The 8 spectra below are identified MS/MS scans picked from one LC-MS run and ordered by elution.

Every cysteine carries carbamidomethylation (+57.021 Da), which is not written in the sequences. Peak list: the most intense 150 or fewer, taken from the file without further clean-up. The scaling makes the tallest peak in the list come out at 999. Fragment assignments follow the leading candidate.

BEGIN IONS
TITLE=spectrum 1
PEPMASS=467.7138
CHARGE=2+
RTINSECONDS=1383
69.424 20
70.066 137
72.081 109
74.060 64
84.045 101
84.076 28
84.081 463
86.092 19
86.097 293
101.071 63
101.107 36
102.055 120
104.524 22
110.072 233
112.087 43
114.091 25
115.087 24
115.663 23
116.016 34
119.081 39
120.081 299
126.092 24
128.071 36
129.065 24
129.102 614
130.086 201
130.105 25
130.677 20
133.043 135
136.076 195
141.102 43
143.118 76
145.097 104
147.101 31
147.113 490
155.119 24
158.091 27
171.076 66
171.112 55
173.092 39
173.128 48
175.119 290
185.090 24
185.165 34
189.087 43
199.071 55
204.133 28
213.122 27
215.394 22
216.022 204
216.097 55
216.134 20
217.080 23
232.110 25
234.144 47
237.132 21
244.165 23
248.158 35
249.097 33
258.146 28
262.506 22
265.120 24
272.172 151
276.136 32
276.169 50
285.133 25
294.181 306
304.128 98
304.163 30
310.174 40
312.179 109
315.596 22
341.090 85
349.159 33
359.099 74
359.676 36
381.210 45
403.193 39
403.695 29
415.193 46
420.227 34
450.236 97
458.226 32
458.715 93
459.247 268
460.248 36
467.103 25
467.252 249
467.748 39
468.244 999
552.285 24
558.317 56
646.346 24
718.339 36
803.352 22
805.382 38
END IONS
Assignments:
  72.08 imm V
  84.05 imm E-H2O
  102.06 a1+
  110.07 imm H
  112.09 imm R-NH3
  120.08 imm F
  133.04 imm C(cam)
  158.09 y1-NH3+
  175.12 y1+
  189.09 a2+
  199.07 b2-H2O+
  217.08 b2+
  312.18 y2+
  359.10 b3-H2O+
  359.68 y5++
  403.19 y6++
  403.70 y6++ iso1
  458.72 parent-H2O++
  459.25 y3+
  460.25 y3+ iso1
  558.32 y4+
  718.34 y5+
  805.38 y6+
Potential peptides:
#1 ESCVFHR [near certain, 99%]
PTMs: only the fixed ones
Neutral mass: 933.413 Da

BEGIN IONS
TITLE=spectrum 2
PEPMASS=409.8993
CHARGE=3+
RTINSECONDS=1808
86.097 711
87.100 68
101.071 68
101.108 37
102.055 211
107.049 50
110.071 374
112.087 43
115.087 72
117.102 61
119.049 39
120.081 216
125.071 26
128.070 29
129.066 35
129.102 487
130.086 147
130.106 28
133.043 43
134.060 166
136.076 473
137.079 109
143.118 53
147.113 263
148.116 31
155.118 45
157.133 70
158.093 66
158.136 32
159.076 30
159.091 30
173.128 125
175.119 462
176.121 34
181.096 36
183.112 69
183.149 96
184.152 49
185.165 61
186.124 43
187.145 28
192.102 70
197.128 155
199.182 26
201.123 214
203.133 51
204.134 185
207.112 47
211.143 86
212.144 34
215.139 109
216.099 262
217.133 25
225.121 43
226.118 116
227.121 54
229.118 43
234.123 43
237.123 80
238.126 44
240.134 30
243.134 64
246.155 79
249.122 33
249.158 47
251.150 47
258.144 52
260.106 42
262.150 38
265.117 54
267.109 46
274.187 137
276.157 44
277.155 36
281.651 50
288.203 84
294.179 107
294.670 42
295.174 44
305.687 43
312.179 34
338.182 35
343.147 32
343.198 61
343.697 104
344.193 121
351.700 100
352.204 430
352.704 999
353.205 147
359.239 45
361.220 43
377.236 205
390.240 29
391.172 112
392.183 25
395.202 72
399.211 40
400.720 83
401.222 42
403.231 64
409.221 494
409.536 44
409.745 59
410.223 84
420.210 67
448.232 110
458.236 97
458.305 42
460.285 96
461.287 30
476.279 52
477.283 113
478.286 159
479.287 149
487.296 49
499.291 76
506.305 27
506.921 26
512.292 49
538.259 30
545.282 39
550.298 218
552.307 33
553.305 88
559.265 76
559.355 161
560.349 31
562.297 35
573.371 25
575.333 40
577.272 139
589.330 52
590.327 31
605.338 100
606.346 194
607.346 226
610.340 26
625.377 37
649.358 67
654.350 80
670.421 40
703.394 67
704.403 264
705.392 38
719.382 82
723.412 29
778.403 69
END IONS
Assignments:
  86.10 imm L/I
  87.10 imm L/I iso1
  101.11 a1+
  102.06 imm E
  110.07 imm H
  112.09 imm R-NH3
  120.08 imm F
  158.09 y1-NH3+
  175.12 y1+
  176.12 y1+ iso1
  183.11 b2-NH3+
  217.13 b4-NH3++
  274.19 y2+
  281.65 b5-NH3++
  403.23 y3+
  458.24 y7++
  550.30 y4+
  562.30 b5-NH3+
  649.36 y5+
  778.40 y6+
Potential peptides:
#1 KAIHEVFEVR [near certain, 99%]
PTMs: none
Neutral mass: 1226.676 Da

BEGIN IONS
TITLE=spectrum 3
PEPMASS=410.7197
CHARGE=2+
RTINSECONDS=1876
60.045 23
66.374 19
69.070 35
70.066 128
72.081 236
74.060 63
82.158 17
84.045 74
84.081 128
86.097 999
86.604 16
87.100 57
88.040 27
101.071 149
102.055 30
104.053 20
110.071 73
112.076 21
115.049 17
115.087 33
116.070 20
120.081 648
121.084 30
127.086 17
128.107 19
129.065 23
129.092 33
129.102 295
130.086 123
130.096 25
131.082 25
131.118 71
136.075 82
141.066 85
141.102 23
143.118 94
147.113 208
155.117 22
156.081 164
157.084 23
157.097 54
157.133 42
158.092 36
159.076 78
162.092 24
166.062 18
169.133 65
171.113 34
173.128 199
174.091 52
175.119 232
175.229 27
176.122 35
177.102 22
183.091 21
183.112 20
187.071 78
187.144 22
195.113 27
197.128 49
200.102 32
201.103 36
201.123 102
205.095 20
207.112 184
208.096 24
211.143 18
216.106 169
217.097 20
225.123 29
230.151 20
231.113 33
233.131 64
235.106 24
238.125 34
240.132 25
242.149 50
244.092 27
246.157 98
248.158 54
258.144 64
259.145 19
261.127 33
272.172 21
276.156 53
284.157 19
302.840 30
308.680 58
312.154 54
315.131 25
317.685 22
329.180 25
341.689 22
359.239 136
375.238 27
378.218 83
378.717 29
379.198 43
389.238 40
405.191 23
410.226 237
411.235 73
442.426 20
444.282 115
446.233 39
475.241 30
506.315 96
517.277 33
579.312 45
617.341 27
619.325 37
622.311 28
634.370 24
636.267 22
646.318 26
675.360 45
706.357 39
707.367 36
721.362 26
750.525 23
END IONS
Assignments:
  84.05 imm Q-NH3
  86.10 imm L/I
  87.10 imm L/I iso1
  88.04 imm D
  101.07 imm Q
  120.08 imm F
  121.08 imm F iso1
  158.09 y1-NH3+
  159.08 a2+
  175.12 y1+
  176.12 y1+ iso1
  187.07 b2+
  246.16 y2+
  315.13 b3+
  317.69 y5++
  359.24 y3+
  506.32 y4+
  617.34 y5-NH3+
  634.37 y5+
  646.32 b6+
Potential peptides:
#1 ADQFIAR [very likely, 95%]
PTMs: none
Neutral mass: 819.425 Da

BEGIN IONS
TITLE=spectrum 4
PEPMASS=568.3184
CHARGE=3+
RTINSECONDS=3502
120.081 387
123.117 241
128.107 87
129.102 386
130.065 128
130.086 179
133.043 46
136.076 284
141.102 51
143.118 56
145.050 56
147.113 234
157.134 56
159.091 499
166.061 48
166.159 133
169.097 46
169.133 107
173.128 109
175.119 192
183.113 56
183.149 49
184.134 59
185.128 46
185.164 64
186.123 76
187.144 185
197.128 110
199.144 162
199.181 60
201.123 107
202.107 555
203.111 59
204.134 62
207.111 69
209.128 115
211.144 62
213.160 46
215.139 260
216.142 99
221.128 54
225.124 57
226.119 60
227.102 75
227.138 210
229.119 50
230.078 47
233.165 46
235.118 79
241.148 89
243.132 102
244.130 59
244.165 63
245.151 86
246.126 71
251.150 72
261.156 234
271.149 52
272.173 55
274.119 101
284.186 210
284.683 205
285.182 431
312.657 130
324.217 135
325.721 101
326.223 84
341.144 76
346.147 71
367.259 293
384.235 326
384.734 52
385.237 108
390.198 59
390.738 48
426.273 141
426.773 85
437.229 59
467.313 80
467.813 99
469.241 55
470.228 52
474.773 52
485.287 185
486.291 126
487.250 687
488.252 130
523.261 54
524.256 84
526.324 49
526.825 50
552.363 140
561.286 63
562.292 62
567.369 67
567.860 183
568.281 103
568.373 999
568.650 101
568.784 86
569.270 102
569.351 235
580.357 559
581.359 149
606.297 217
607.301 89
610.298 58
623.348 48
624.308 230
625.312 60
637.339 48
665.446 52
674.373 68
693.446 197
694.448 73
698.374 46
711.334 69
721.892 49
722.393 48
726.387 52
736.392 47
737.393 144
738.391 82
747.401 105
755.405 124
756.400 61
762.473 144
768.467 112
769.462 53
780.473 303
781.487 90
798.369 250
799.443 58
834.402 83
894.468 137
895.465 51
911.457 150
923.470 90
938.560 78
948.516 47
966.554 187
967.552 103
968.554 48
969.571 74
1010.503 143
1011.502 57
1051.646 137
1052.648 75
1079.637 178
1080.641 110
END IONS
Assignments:
  129.10 y1-H2O+
  130.09 y1-NH3+
  147.11 y1+
  159.09 imm W
  241.15 b4++
  244.13 y4++
  261.16 y2+
  271.15 b2+
  312.66 y5++
  341.14 internal PEN
  384.24 b3+
  385.24 b3+ iso1
  390.20 y3+
  390.74 b7++
  437.23 internal WIH
  469.24 y4-H2O+
  470.23 y4-NH3+
  474.77 b8-H2O++
  487.25 y4+
  488.25 y4+ iso1
  552.36 a5+
  580.36 b5+
  581.36 b5+ iso1
  606.30 y5-H2O+
  607.30 y5-H2O+ iso1
  624.31 y5+
  625.31 y5+ iso1
  665.45 a6+
  693.45 b6+
  694.45 b6+ iso1
  721.89 b12++
  722.39 b12++ iso1
  737.39 y6+
  738.39 y6+ iso1
  780.47 b7+
  923.47 y7+
  938.56 a8+
  966.55 b8+
  967.55 b8+ iso1
  968.55 b8+ iso2
  1010.50 y8+
  1011.50 y8+ iso1
  1051.65 a9+
  1052.65 a9+ iso1
  1079.64 b9+
  1080.64 b9+ iso1
Potential peptides:
#1 NRLPVLSWIHPENK [near certain, 99%]
PTMs: none
Neutral mass: 1701.933 Da

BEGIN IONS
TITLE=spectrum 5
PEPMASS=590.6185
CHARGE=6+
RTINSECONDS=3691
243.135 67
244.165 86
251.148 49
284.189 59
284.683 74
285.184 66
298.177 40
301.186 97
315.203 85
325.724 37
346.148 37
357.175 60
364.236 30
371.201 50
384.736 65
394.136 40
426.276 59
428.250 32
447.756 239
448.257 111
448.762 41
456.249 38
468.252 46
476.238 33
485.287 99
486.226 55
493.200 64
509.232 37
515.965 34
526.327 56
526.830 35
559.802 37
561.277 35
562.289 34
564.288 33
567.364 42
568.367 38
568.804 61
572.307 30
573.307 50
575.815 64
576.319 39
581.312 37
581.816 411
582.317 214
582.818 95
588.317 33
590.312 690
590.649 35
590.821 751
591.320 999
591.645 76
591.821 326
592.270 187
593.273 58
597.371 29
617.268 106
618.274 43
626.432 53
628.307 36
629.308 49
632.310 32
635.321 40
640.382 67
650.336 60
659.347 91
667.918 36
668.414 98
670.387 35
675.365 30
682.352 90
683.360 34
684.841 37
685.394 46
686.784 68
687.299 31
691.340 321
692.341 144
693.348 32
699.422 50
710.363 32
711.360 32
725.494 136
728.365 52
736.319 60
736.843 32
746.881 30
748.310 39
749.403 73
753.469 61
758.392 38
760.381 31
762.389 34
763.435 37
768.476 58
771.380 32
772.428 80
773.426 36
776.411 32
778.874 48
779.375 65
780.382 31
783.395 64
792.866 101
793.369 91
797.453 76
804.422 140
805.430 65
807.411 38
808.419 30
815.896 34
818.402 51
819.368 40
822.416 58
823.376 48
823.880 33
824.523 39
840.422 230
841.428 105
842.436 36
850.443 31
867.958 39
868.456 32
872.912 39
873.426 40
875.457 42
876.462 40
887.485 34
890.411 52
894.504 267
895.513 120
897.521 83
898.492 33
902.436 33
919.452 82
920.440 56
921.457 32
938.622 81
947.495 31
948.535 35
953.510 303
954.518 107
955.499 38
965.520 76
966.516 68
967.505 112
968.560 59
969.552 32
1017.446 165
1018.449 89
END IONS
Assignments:
  371.20 y3+
  476.24 b8++
  486.23 y4+
  509.23 y9++
  561.28 b14+++
  588.32 b5+
  617.27 y5+
  618.27 y5+ iso1
  675.37 b6+
  748.31 y6+
  792.87 b13++
  793.37 b13++ iso1
  804.42 b7-H2O+
  805.43 b7-H2O+ iso1
  822.42 b7+
  823.38 y14++
  823.88 y14++ iso1
  872.91 y15++
  920.44 y16-H2O++
  1017.45 y9+
  1018.45 y9+ iso1
Potential peptides:
#1 IVHHTSFEMMKENPLVNYTHLPTAMMDHSK [very likely, 90%]
PTMs: none
Neutral mass: 3537.667 Da

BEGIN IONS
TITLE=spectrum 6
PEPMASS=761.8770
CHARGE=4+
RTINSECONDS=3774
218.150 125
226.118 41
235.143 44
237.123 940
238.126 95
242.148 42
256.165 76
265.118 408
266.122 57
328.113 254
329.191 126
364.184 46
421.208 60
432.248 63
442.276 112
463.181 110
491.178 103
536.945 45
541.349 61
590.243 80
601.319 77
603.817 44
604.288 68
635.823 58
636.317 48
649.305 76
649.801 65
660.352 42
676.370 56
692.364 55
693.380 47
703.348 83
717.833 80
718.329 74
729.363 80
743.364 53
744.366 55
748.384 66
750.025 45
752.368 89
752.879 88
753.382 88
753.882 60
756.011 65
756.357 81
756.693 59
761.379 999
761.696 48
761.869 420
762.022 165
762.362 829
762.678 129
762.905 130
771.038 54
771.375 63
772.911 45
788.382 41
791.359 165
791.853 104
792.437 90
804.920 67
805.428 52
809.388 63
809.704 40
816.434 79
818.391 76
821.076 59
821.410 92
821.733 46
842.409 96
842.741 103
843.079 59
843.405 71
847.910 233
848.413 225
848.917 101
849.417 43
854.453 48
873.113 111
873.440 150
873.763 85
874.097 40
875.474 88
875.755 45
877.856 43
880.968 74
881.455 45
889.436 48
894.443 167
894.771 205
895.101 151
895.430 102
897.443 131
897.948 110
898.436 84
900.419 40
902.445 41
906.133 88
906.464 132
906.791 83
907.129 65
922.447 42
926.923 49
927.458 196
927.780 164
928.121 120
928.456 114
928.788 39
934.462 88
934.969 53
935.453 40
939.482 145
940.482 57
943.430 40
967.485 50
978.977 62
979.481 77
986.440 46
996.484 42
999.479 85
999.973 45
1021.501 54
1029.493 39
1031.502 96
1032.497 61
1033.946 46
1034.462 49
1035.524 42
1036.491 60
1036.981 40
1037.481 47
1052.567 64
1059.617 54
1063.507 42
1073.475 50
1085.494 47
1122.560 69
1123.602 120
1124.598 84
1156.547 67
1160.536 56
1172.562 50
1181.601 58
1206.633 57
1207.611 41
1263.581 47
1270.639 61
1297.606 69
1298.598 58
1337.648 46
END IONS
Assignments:
  226.12 internal PQ
  237.12 a2+
  238.13 a2+ iso1
  242.15 internal QL
  256.17 internal VGV
  265.12 b2+
  266.12 b2+ iso1
  329.19 y3+
  364.18 b3+
  421.21 b4+
  442.28 y4+
  536.95 y14+++
  541.35 y5+
  635.82 y11++
  692.36 y12++
  771.04 y21+++
  771.38 y21+++ iso1
  804.92 y14++
  805.43 y14++ iso1
  809.39 y22+++
  842.41 y23+++
  842.74 y23+++ iso1
  843.08 y23+++ iso2
  894.44 y25+++
  894.77 y25+++ iso1
  895.10 y25+++ iso2
  895.43 y25+++ iso3
  897.44 y16-NH3++
  897.95 y16-NH3++ iso1
  922.45 y8-NH3+
  927.46 y26+++
  934.46 y17++
  934.97 y17++ iso1
  939.48 y8+
  940.48 y8+ iso1
  1031.50 b10-NH3+
  1032.50 b10-NH3+ iso1
  1052.57 y9+
  1123.60 y10+
  1124.60 y10+ iso1
  1160.54 b11-NH3+
  1206.63 y11-CH4SO+
  1270.64 y11+
Potential peptides:
#1 TYVGVVDGEKEGDSPQLM(ox)AIM(ox)NHVLGPR [near certain, 99%]
PTMs: oxidation on M18 and oxidation on M21
Neutral mass: 3043.479 Da

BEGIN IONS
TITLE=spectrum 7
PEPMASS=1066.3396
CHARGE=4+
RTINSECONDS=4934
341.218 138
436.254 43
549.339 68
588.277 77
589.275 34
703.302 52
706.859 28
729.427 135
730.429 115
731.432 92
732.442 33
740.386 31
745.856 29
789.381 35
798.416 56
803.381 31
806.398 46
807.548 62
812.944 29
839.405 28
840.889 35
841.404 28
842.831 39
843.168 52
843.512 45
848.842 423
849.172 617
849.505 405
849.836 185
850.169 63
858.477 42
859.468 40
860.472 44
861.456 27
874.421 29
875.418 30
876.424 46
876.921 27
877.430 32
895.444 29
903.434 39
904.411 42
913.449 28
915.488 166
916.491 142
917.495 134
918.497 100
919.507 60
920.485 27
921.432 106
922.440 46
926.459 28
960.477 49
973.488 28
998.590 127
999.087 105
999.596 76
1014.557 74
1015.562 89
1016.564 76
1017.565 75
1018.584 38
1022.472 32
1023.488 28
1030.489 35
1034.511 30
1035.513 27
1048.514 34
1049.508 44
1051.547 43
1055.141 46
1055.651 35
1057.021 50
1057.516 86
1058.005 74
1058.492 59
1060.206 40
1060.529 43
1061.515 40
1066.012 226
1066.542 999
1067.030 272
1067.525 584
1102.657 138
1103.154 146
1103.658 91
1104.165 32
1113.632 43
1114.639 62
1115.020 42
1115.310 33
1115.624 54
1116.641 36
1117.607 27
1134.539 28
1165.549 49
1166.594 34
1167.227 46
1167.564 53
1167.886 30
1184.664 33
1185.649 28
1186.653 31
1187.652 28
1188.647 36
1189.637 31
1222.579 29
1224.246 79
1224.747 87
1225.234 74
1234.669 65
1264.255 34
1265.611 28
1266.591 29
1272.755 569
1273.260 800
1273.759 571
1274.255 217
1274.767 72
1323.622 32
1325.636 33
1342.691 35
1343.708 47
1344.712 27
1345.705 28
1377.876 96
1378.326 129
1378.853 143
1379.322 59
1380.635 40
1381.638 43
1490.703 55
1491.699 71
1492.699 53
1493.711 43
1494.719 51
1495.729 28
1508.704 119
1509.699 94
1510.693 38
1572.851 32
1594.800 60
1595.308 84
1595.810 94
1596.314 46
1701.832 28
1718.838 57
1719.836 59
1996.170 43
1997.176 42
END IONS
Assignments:
  341.22 y3+
  436.25 internal QPLP
  549.34 internal PPLQI
  588.28 internal PFGTGQ
  589.28 internal PFGTGQ iso1
  789.38 b8-NH3+
  806.40 b8+
  807.55 y7+
  848.84 y23+++
  849.17 y23+++ iso1
  849.51 y23+++ iso2
  849.84 y23+++ iso3
  903.43 b9-H2O+
  904.41 b9-NH3+
  921.43 b9+
  922.44 b9+ iso1
  998.59 y18++
  999.09 y18++ iso1
  999.60 y18++ iso2
  1055.14 y19++
  1055.65 y19++ iso1
  1114.64 y31+++
  1165.55 b11+
  1222.58 b12+
  1224.25 y22++
  1224.75 y22++ iso1
  1264.26 y23-NH3++
  1272.76 y23++
  1273.26 y23++ iso1
  1273.76 y23++ iso2
  1274.26 y23++ iso3
  1323.62 b13+
  1380.64 b14+
  1381.64 b14+ iso1
  1490.70 b15-H2O+
  1491.70 b15-NH3+
  1492.70 b15-NH3+ iso1
  1493.71 b15-NH3+ iso2
  1494.72 b15-NH3+ iso3
  1508.70 b15+
  1509.70 b15+ iso1
  1510.69 b15+ iso2
  1701.83 b17-NH3+
  1718.84 b17+
  1719.84 b17+ iso1
  1996.17 y18+
  1997.18 y18+ iso1
Potential peptides:
#1 LSSSFGNLDPFGTGQPLPPLQIPQQSAQHSIVLPLKKPPK [very likely, 90%]
PTMs: none
Neutral mass: 4261.329 Da

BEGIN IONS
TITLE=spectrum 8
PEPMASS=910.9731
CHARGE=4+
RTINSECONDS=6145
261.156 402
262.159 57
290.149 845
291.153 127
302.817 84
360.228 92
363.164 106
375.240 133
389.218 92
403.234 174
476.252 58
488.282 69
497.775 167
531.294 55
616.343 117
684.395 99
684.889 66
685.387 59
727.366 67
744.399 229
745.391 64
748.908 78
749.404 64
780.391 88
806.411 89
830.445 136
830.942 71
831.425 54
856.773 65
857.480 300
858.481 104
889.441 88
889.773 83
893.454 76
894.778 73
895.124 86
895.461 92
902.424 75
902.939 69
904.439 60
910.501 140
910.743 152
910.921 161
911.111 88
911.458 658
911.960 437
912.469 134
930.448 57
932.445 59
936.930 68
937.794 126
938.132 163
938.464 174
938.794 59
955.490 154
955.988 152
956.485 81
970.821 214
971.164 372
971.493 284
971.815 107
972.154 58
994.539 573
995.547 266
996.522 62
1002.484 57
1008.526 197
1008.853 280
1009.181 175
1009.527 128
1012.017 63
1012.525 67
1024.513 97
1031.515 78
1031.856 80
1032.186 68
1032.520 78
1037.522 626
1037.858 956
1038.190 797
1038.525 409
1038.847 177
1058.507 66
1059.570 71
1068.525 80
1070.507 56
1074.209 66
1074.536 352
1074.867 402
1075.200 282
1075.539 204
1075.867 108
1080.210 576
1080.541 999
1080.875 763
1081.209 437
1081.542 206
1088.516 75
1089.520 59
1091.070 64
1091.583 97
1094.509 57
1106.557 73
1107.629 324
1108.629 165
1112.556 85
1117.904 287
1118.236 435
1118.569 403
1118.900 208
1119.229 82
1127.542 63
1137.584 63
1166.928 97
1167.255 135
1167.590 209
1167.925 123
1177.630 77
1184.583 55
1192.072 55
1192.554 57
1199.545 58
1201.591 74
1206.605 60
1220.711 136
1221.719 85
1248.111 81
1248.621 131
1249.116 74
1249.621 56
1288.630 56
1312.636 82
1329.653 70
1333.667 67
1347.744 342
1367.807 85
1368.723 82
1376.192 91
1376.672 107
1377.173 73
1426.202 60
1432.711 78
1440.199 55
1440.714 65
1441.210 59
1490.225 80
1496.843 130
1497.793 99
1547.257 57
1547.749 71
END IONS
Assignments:
  261.16 y2+
  262.16 y2+ iso1
  290.15 b3+
  291.15 b3+ iso1
  360.23 y3+
  375.24 a4+
  389.22 internal FLQ
  403.23 b4+
  476.25 internal FLQS
  488.28 y4+
  497.78 y8++
  531.29 b5+
  616.34 y5+
  684.40 y11++
  727.37 y6-NH3+
  744.40 y6+
  748.91 y12++
  749.40 y12++ iso1
  830.45 y13++
  830.94 y13++ iso1
  857.48 y7+
  858.48 y7+ iso1
  894.78 y22+++
  937.79 y23+++
  938.13 y23+++ iso1
  938.46 y23+++ iso2
  938.79 y23+++ iso3
  955.49 y15++
  955.99 y15++ iso1
  956.49 y15++ iso2
  970.82 y24+++
  971.16 y24+++ iso1
  971.49 y24+++ iso2
  994.54 y8+
  995.55 y8+ iso1
  1008.53 y25+++
  1008.85 y25+++ iso1
  1009.18 y25+++ iso2
  1012.02 y16++
  1012.53 y16++ iso1
  1037.52 y26+++
  1037.86 y26+++ iso1
  1038.19 y26+++ iso2
  1038.53 y26+++ iso3
  1074.54 b10+
  1075.54 b10+ iso1
  1080.21 y27+++
  1080.54 y27+++ iso1
  1080.88 y27+++ iso2
  1081.21 y27+++ iso3
  1091.07 y18++
  1107.63 y9+
  1108.63 y9+ iso1
  1117.90 y28+++
  1118.24 y28+++ iso1
  1118.57 y28+++ iso2
  1118.90 y28+++ iso3
  1166.93 y29+++
  1167.26 y29+++ iso1
  1167.59 y29+++ iso2
  1167.93 y29+++ iso3
  1220.71 y10+
  1221.72 y10+ iso1
  1367.81 y11+
  1496.84 y12+
  1547.26 y26-NH3++
  1547.75 y26-NH3++ iso1
Potential peptides:
#1 AAFLQSLVEDRTESALSYYEFLLHIQQQVNK [near certain, 99%]
PTMs: none
Neutral mass: 3639.863 Da

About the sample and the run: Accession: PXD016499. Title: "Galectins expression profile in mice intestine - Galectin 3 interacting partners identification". The specimen is from Mus musculus. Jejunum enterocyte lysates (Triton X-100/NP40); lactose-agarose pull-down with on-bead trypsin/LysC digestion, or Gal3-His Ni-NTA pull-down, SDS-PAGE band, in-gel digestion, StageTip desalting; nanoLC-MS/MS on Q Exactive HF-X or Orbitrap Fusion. Recorded for this sample: strain: C57BL/6; material: jejunum enterocytes. Proteolytic enzyme: trypsin. How were the ions fragmented? By HCD.